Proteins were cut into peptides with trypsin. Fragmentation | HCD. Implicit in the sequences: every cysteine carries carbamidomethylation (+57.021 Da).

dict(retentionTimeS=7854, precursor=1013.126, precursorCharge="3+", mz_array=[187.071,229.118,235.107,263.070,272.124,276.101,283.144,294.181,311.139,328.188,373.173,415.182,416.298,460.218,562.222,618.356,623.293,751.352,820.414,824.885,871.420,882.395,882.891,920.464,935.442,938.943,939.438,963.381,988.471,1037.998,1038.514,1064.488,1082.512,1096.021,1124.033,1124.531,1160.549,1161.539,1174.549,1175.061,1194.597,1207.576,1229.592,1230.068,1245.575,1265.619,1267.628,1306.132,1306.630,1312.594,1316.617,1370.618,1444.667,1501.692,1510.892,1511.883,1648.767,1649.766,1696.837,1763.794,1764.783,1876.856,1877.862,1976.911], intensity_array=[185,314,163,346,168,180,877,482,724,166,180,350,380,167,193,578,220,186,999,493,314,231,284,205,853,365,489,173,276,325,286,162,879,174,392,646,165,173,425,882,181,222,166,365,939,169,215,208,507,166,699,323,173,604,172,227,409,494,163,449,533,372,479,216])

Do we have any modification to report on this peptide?
Yes, the peptide carries oxidation on M5.

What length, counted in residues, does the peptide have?
It has 27 residues.

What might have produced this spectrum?
ADIDM[+15.9949]QTGDVVLDFGQAYFDSDSDRLK, 0.99

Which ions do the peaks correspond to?
820.41 (y7) | 1245.58 (y10) | 1082.51 (y9) | 283.14 (internal YF-CO) | 935.44 (y8) | 311.14 (internal YF) | 1316.62 (y11) | 1124.53 (y20++ isotope) | 1501.69 (y13) | 618.36 (y5) | 1764.78 (y15 isotope) | 1649.77 (y14 isotope) | 824.89 (y14++) | 939.44 (y16++ isotope) | 1877.86 (y16 isotope) | 1763.79 (y15) | 1174.55 (y21++) | 1648.77 (y14) | 1124.03 (y20++) | 416.30 (y3) | 1876.86 (y16) | 938.94 (y16++) | 1230.07 (y22-NH3++) | 415.18 (b4) | 263.07 (internal DM[+15.9949]) | 1038.00 (y18++) | 229.12 (internal DI) | 882.89 (y15++ isotope) | 988.47 (y17++) | 882.40 (y15++) | 623.29 (y10++) | 562.22 (b5) | 751.35 (y13++) | 187.07 (b2) | 276.10 (internal M[+15.9949]Q) | 373.17 (internal TGDV) | 963.38 (b9) | 1444.67 (y12) | 272.12 (internal GDV) | 1229.59 (y22-H2O++) | 328.19 (internal VLD) | 235.11 (internal AY) | 1064.49 (y9-H2O)

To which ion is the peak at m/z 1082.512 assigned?
That's y9 at m/z 1082.512, in other words the last 9 residues (FDSDSDRLK), charge 1+.

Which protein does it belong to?
Microtubule-binding protein (AZI85_04085, A0A150WL00, Bdellovibrio bacteriovorus), residues 381 to 407 (shared; other genes: 2).

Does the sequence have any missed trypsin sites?
Cleavage was missed after R25, for a total of 1.

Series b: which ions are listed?
b2, b4, b5 and b9.